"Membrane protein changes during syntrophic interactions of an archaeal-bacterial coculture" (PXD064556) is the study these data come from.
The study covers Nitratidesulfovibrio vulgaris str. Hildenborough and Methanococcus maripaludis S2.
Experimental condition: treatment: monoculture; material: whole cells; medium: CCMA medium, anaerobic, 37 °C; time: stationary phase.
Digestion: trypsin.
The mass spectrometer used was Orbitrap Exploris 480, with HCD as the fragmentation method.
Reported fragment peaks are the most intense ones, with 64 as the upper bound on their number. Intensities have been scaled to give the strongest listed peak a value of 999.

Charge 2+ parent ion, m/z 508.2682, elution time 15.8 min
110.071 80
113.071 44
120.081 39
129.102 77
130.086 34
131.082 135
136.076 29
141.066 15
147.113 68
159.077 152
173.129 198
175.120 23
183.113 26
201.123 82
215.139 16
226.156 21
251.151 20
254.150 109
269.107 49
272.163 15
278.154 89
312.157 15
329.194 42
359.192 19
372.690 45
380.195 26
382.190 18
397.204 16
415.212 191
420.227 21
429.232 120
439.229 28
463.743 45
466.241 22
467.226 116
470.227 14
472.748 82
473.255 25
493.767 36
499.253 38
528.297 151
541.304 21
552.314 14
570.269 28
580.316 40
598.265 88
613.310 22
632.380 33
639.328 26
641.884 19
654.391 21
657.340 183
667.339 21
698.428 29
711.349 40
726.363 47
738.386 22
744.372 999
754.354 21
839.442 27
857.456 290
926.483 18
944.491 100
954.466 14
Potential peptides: {"ASLSEIHMK": "99%"}
Theoretical neutral mass: 1014.5168 Da
Precursor error: +4.9 ppm
Intensity explained: 82%
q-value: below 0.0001
Organism: Methanococcus maripaludis
Residues the ladder does not order: none
Fragment ions:
147.11	y1
278.15	y2
415.21	y3
528.30	y4
657.34	y5
744.37	y6
372.69	y6++
857.46	y7
429.23	y7++
944.49	y8
472.75	y8++
159.08	b2
272.16	b3
359.19	b4
738.39	b7
129.10	y1-H2O
130.09	y1-NH3
397.20	y3-H2O
639.33	y5-H2O
726.36	y6-H2O
839.44	y7-H2O
420.23	y7-H2O++
926.48	y8-H2O
463.74	y8-H2O++
141.07	b2-H2O
254.15	b3-H2O
470.23	b5-H2O
131.08	a2
173.13	int. SL-CO
183.11	int. SL-H2O
201.12	int. SL
251.15	int. IH
269.11	int. HM
380.20	int. EIH
382.19	int. IHM
467.23	int. SEIH
110.07	imm. H